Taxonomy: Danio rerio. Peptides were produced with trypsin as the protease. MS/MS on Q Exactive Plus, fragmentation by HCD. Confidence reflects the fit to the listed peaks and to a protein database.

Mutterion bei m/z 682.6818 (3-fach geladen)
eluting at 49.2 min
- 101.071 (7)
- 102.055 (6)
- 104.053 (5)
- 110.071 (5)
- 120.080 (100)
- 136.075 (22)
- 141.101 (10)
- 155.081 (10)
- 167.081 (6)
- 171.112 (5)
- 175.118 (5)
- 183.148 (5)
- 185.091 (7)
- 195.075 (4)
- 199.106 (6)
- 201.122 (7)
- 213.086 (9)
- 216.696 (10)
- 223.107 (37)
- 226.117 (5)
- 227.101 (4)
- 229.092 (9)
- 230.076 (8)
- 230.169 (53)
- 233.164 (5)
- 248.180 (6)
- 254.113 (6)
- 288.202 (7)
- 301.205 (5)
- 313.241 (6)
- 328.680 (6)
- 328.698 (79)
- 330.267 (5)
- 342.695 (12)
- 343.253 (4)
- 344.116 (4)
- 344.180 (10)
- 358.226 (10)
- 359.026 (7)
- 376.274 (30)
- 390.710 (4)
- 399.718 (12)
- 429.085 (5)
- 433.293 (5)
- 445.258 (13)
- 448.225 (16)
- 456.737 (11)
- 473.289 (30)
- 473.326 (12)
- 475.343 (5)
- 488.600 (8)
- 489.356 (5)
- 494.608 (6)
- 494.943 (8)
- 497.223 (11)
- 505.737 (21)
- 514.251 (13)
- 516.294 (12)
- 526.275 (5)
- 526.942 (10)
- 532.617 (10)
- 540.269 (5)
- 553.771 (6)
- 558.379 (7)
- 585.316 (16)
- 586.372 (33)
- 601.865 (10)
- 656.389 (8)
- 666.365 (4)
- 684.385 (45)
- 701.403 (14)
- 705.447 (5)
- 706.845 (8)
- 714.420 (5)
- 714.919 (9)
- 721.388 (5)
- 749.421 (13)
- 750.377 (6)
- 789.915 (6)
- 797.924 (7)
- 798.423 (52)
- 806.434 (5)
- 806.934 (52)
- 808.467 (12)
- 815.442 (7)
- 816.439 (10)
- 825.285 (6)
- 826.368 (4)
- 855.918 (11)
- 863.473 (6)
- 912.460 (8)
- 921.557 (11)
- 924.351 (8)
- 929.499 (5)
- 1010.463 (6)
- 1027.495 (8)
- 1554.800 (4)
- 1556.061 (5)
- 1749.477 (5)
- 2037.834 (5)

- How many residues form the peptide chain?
  Peptide length = 14 residues.

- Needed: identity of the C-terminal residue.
  Glycine (G)

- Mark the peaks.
  101.07 Q immonium
120.08 F immonium
223.11 y2
230.17 whole tag
344.12 internal NND
358.23 b1
445.26 b2
516.29 b3
585.32 b4-98
586.37 internal DLK(tmt)
684.39 b5-98
701.40 internal DLK(tmt)D
749.42 b10-98^2
798.42 b10^2
806.93 b11-98^2
808.47 y5
855.92 b11^2
863.47 b12-98^2
912.46 b12^2
921.56 y6
1010.46 b7
1027.50 b8-98

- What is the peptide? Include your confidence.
  (tmt)-QSAS(ph)VNNDLK(tmt)DLFG
P(correct): 0.99